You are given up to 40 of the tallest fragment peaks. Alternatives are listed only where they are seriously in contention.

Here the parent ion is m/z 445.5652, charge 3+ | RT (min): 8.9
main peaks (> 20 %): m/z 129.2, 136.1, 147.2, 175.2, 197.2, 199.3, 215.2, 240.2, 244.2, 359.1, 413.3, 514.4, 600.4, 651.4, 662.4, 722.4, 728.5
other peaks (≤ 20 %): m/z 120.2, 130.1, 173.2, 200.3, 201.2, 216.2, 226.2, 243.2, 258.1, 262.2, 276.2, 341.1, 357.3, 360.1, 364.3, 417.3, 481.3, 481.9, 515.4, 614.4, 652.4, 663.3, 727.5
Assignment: ELIEQAHTHTR - very strong
Elemental formula: C56H91N19O19
Calculated mass: 1333.6739 Da
Mass error: -0.1 ppm
Protein match: AFG3-like protein 2 (552166, A0A7M7RAK7)
Protein positions: 694-704
Protein's organism: Apis mellifera
Order taken from the database: E1-L2, I3-Q5
Annotated peaks: y1 at 175.2, a2 at 215.2, b2 at 243.2, y2 at 276.2, y3 at 413.3, y4 at 514.4, y4 M+1 at 515.4, y5 at 651.4, y5 M+1 at 652.4, y6 at 722.4

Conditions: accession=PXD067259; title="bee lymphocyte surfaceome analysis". The sample was taken from Apis mellifera. The sample: material: hemocytes; extract: cell-surface tryptic shaving peptides. Protease: trypsin. Fragment spectra were generated by HCD and measured on Orbitrap Exploris 240. Fragment m/z values are accurate only to about 0.5.